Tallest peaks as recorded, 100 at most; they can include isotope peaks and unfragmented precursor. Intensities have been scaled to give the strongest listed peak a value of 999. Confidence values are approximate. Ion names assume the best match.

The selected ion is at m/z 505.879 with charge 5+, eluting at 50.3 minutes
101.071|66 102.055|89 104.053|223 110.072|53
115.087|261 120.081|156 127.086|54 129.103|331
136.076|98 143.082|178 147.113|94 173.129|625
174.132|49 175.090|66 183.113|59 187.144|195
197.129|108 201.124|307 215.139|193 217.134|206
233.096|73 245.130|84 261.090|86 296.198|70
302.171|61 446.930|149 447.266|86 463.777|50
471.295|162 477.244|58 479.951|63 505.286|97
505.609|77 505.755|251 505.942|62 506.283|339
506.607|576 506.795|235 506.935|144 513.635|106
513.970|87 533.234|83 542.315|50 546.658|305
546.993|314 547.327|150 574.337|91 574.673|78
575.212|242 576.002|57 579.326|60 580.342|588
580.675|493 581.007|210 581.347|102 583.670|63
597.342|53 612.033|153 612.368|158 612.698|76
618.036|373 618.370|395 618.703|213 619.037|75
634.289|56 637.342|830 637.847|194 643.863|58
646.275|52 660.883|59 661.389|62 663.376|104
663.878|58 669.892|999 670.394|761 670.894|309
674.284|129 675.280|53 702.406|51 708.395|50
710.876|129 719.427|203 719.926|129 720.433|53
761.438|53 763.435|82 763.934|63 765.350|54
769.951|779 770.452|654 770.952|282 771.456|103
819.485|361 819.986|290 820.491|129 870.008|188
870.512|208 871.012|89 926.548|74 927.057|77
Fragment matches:
m/z 669.89: y11++
m/z 769.95: y13++
m/z 670.39: y11++ 13C
m/z 770.45: y13++ 13C
m/z 173.13: TV-CO internal
m/z 580.34: y15+++
m/z 580.68: y15+++ 13C
m/z 618.37: y16+++ 13C
m/z 618.04: y16+++
m/z 819.49: y14++
m/z 129.10: y1-H2O+
m/z 546.99: y14+++ 13C
m/z 670.89: y11++ 13C2
m/z 201.12: TV internal
m/z 546.66: y14+++
m/z 819.99: y14++ 13C
m/z 770.95: y13++ 13C2
m/z 115.09: a2+
m/z 575.21: b6+
m/z 104.05: imm M
m/z 618.70: y16+++ 13C2
m/z 581.01: y15+++ 13C2
m/z 870.51: y15++ 13C
m/z 719.43: y12++
m/z 187.14: LT-CO internal
m/z 215.14: LT internal
m/z 870.01: y15++
m/z 143.08: b2+
m/z 471.30: y4+
m/z 547.33: y14+++ 13C2
m/z 446.93: y11+++
m/z 719.93: y12++ 13C
m/z 674.28: b7+
m/z 820.49: y14++ 13C2
m/z 197.13: VP internal
m/z 513.64: y13+++
m/z 771.46: y13++ 13C3
m/z 581.35: y15+++ 13C3
m/z 147.11: y1+
m/z 871.01: y15++ 13C2
m/z 102.06: imm E
m/z 513.97: y13+++ 13C
m/z 261.09: ME internal
m/z 447.27: y11+++ 13C
m/z 927.06: y16++ 13C
m/z 619.04: y16+++ 13C3
m/z 926.55: y16++
m/z 233.10: ME-CO internal
m/z 101.07: imm Q
m/z 479.95: y12+++
m/z 661.39: y11-H2O++ 13C
m/z 302.17: TVT internal
m/z 183.11: TV-H2O internal
m/z 660.88: y11-H2O++
m/z 761.44: y13-NH3++
m/z 720.43: y12++ 13C2
m/z 174.13: TV-CO internal 13C
Assignment: AAMEN(+0.98)GVLTVTVPKEEQKKPQVK
Match confidence: very likely, 95%
Modified residues: deamidation on N5
Molecular formula: C110H189N29O36S
Calculated mass: 2524.3571 Da
Cleavages seen: 10 of 22
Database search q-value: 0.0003
Observed mass: 2524.359 Da
Residues whose order the peaks leave open: M3-G6, P13-K19, P20-V22

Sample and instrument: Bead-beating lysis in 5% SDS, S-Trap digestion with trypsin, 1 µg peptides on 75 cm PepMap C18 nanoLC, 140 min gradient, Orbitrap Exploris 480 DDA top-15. Experimental condition: material: tempeh; extract: SDS lysate, S-Trap tryptic peptides. The protease used was trypsin. Spectra were recorded on Orbitrap Exploris 480 using HCD fragmentation.